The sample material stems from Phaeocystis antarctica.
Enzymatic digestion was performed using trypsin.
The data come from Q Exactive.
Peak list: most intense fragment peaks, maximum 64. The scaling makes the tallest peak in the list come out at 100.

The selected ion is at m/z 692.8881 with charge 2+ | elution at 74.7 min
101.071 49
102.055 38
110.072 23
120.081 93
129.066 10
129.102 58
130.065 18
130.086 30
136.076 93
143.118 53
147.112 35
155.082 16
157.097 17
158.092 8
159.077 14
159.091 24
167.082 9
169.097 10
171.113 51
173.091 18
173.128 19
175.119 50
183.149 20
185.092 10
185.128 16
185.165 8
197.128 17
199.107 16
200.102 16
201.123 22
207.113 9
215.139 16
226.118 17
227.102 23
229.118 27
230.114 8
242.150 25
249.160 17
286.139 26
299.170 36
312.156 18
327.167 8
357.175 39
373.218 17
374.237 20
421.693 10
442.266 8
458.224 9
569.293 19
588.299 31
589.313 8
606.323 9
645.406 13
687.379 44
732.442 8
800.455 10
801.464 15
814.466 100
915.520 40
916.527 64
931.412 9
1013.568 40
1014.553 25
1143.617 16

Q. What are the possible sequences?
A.
* AGLDLTPELTGAVK - 0.99

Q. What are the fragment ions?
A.
101.071 a2
102.055 Imm-E
129.066 b2
129.102 y1-18
130.086 y1-17
147.112 y1
230.114 int(TGA)
242.150 b3
286.139 int(GLD)
357.175 b4
374.237 y4
569.293 int(PELTGA)
814.466 y8
915.520 y9
1143.617 y11